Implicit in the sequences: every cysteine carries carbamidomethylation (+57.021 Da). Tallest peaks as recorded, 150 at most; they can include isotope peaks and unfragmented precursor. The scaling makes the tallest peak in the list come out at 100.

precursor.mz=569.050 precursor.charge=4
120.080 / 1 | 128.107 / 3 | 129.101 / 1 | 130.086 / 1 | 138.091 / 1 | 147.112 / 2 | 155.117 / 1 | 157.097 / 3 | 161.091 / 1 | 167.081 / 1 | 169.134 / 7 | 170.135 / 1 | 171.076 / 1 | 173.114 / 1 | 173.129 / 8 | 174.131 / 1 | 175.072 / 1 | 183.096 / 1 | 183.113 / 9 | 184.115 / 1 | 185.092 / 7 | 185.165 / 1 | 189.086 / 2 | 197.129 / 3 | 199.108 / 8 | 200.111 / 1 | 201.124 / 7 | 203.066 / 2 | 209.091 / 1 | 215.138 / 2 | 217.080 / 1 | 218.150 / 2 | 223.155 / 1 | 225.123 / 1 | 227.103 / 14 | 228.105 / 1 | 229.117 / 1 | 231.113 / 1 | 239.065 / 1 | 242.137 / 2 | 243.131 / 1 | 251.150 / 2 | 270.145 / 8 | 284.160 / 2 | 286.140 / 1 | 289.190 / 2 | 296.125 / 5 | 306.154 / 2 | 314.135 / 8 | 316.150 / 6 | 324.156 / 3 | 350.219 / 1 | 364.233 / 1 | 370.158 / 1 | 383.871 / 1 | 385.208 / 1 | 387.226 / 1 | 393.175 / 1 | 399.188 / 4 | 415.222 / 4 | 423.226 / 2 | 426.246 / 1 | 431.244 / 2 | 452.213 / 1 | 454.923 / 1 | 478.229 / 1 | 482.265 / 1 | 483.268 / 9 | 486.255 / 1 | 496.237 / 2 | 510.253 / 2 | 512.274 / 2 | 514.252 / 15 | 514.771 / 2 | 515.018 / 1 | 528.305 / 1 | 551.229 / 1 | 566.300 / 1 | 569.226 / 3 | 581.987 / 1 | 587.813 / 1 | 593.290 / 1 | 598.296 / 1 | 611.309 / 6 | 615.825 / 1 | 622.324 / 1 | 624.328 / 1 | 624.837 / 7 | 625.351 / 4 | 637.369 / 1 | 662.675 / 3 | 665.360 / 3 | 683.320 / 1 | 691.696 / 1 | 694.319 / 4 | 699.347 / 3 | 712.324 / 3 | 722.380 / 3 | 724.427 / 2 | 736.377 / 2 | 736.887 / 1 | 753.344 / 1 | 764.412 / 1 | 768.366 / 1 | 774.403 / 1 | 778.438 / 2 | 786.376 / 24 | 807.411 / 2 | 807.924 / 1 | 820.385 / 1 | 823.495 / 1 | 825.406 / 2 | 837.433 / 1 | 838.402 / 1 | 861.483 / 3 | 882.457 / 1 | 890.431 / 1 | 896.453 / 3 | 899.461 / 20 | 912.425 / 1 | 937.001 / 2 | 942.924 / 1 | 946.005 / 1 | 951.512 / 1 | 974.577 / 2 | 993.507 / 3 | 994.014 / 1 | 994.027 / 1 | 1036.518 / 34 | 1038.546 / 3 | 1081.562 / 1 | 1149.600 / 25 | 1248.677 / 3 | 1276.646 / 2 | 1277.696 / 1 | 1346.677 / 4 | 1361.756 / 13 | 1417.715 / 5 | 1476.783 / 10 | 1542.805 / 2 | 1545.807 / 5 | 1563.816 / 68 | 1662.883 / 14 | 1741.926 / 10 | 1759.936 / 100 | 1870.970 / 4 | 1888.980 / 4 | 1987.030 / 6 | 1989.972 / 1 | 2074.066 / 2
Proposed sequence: VTSPEPVSDLVLHISTDGHAAK [high, 99%]
Mods: none
Formula: C99H161N27O34
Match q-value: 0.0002
From protein: Nodal modulator 3 (LOC113501382, A0A7E5WC73)
Residues: 655-676
Taxon: Trichoplusia ni
Residues the ladder does not order: V1-T2, S3-P4
Fragment ions: y1-18 (129.101); y1-17 (130.086); y1 (147.112); SP-28 internal (157.097); TS-28 internal (161.091); SP-18 internal (167.081); PV-28 internal (169.134); PV-28 internal isotope (170.135); TS-18 internal (171.076); a2 (173.129); a2 isotope (174.131); SD-28 internal (175.072); b2-18 (183.113); b2-18 isotope (184.115); SP internal (185.092); TS internal (189.086); PV internal (197.129); PE-28 internal (199.108); PE-28 internal isotope (200.111); b2 (201.124); SD internal (203.066); PE-18 internal (209.091); TD internal (217.080); y2 (218.150); LH-28 internal (223.155); PE internal (227.103); PE internal isotope (228.105); DL internal (229.117); y5^2 (242.137); LH internal (251.150); b3-18 (270.145); PVS internal (284.160); TSP internal (286.140); y3 (289.190); SPE-18 internal (296.125); SPE internal (314.135); SDL internal (316.150); PEP internal (324.156); VLH internal (350.219); LHI internal (364.233); y11^3 (383.871); b4 (385.208); PVSD internal (399.188); VSDL internal (415.222); PEPV internal (423.226); y4 (426.246); y5 (483.268); a5 (486.255); b5-18 (496.237); y10-17^2 (510.253); PVSDL internal (512.274); b5 (514.252); y11-18^2 (566.300); b6-18 (593.290); y6 (598.296); b6 (611.309); y12^2 (624.837); y20^3 (691.696); y7 (699.347); y8-18 (768.366); y8 (786.376); y9 (899.461); b9 (912.425); y10 (1036.518); y11 (1149.600); y12 (1248.677); y13 (1361.756); y14 (1476.783); y15-18 (1545.807); y15 (1563.816); y16 (1662.883); y17-18 (1741.926); y17 (1759.936); y18-18 (1870.970); y18 (1888.980)

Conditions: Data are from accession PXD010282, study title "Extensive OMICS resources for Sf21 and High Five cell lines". Organisms in this study: Spodoptera frugiperda and Trichoplusia ni. The sample: strain: High Five; material: cells; extract: tryptic peptides, high pH reversed-phase prefractionated; method: MaxQuant Andromeda peak list, HCD FTMS. The proteins underwent trypsin digestion. These are deconvoluted peaks, so an ion of higher charge, the precursor included, can appear at its 1+ m/z.